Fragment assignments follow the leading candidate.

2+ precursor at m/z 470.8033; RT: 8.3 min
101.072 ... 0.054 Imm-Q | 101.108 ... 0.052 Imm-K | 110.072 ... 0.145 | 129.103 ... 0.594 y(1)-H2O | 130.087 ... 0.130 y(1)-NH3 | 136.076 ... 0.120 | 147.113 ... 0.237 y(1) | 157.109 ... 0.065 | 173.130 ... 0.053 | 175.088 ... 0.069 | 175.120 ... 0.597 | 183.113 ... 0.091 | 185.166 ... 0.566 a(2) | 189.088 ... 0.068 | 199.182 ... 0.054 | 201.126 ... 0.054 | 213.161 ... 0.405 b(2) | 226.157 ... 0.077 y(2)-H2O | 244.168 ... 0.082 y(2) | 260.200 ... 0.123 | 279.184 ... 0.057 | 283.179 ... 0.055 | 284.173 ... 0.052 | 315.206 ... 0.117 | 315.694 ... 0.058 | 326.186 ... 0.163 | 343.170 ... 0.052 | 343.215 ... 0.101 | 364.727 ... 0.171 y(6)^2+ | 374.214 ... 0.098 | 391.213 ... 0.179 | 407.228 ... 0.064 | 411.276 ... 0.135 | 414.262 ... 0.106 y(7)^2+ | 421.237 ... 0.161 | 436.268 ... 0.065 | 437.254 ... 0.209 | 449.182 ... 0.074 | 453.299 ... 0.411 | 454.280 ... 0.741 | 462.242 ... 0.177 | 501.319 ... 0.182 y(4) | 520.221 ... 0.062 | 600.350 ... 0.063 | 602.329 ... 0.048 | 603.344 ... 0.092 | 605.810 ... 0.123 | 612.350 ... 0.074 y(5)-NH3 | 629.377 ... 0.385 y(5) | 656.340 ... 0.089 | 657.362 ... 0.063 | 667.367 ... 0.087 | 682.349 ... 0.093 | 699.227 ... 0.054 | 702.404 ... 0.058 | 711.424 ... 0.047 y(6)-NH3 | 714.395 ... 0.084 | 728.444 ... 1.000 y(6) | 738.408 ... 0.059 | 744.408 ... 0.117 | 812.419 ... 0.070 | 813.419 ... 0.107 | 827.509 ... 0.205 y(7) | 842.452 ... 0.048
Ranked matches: {"IVVQTRPK": "99%"}
Elemental formula: C42H77N13O11; Monoisotopic mass: 939.5866 Da; Bond coverage: 6 of 7; Protein: DUF116 domain-containing protein (DVU_3364, Q725R0); Protein positions: 201-208; Observed mass: 939.592 Da; Stretches of unproven order: T5-R6

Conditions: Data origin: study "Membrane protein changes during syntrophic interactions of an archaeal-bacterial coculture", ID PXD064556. The study covers Nitratidesulfovibrio vulgaris str. Hildenborough and Methanococcus maripaludis S2. Sample details: material: whole cells; medium: CCMA medium, anaerobic, 37 °C; time: stationary phase. Digestion of the proteins employed trypsin. These are HCD spectra acquired on Orbitrap Exploris 480.